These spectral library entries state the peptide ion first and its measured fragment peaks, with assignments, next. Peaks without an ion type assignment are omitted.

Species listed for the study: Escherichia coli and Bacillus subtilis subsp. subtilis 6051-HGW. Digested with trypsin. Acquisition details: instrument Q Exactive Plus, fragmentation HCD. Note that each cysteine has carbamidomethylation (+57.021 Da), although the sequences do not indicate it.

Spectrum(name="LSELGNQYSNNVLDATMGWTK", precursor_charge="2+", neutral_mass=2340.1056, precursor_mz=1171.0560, peakList=[(248.159, 20, "y2"), (312.155, 24, "b3-H2O"), (330.166, 18, "b3"), (491.262, 54, "y4"), (622.301, 60, "y5"), (723.351, 55, "y6"), (794.386, 62, "y7"), (909.415, 50, "y8"), (1022.503, 100, "y9"), (1235.608, 17, "y11"), (1349.666, 19, "y12"), (1436.689, 97, "y13"), (1599.755, 69, "y14"), (1727.836, 20, "y15"), (1841.864, 24, "y16"), (1898.858, 45, "y17")])
Reliability: near certain, 99%

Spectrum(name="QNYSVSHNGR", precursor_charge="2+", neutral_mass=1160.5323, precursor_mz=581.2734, peakList=[(84.045, 20, "imm. Q-NH3"), (101.071, 21, "a1"), (136.076, 48, "imm. Y"), (225.097, 44, "b2-H2O"), (226.082, 10, "b2-NH3"), (232.140, 7, "y2"), (243.109, 20, "b2"), (346.182, 9, "y3"), (389.148, 9, "b3-NH3"), (460.226, 6, "y8²⁺"), (476.175, 7, "b4-NH3"), (483.242, 32, "y4"), (570.273, 95, "y5"), (572.267, 100, "p-H2O²⁺"), (669.340, 27, "y6"), (756.376, 50, "y7"), (919.435, 35, "y8")])
Reliability: near certain, 99%

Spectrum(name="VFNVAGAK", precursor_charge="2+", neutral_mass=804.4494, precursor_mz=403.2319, peakList=[(72.081, 100, "imm. V"), (84.081, 1, "imm. K-NH3"), (87.056, 2, "imm. N"), (120.081, 67, "imm. F"), (129.102, 6, "y1-H2O"), (130.086, 1, "y1-NH3"), (147.113, 6, "y1"), (186.124, 5, "internal-NV-CO"), (214.118, 7, "internal-NV"), (218.150, 5, "y2"), (219.149, 58, "a2"), (247.144, 13, "b2"), (262.118, 5, "internal-FN"), (275.171, 13, "y3"), (285.157, 1, "internal-NVA"), (342.179, 1, "internal-NVAG"), (346.208, 19, "y4"), (361.186, 6, "b3"), (445.276, 9, "y5"), (542.293, 2, "y6-NH3"), (559.320, 22, "y6")])
Reliability: near certain, 99%

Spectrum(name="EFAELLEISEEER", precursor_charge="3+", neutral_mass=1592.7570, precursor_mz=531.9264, peakList=[(120.081, 10, "imm. F"), (175.119, 19, "y1"), (201.086, 18, "internal-AE"), (201.123, 10, "internal-IS"), (215.138, 11, "internal-EL-CO"), (243.134, 11, "internal-EL"), (304.162, 20, "y2"), (314.169, 21, "internal-AEL"), (330.144, 8, "b3-H2O"), (433.203, 28, "y3"), (459.187, 11, "b4-H2O"), (562.246, 22, "y4"), (572.276, 10, "b5-H2O"), (631.263, 7, "y5-H2O"), (649.278, 100, "y5"), (762.363, 35, "y6"), (891.405, 22, "y7")])
Reliability: near certain, 99%

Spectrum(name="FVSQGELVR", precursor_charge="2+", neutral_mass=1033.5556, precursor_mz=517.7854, peakList=[(72.081, 25, "imm. V"), (84.045, 1, "imm. E-H2O"), (86.097, 7, "imm. L/I"), (101.071, 3, "imm. Q"), (120.081, 88, "imm. F"), (159.113, 1, "internal-VS-CO"), (175.119, 11, "y1"), (187.108, 2, "internal-VS"), (216.098, 6, "internal-SQ"), (219.149, 100, "a2"), (247.144, 24, "b2"), (274.188, 3, "y2"), (334.174, 3, "b3"), (342.195, 4, "y6-H2O²⁺"), (386.202, 3, "y7-NH3²⁺"), (387.271, 5, "y3"), (394.716, 1, "y7²⁺"), (573.335, 30, "y5"), (684.364, 5, "y6-NH3"), (701.392, 10, "y6"), (770.414, 1, "y7-H2O"), (771.397, 3, "y7-NH3"), (788.425, 81, "y7"), (887.487, 3, "y8")])
Reliability: near certain, 99%